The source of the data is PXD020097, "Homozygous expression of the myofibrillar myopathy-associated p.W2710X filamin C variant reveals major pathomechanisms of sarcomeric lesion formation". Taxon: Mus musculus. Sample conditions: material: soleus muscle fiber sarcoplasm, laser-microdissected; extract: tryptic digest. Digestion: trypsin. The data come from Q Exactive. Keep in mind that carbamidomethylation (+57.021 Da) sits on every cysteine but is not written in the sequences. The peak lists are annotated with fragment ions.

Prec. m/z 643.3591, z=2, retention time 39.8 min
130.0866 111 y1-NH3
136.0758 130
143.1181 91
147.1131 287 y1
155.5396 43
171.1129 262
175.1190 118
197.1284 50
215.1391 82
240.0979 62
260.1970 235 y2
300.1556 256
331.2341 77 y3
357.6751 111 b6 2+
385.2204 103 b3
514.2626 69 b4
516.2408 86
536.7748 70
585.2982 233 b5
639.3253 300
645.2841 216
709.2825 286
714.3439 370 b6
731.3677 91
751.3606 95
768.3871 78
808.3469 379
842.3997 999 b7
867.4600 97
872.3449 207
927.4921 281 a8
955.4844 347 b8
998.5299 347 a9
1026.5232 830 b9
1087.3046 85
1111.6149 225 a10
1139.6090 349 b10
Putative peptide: RLDEAEQLALK 50%; else RLDEAEQIALK 50%
These differ only by I and L, which have the same mass.
Measured neutral mass: 1284.704 Da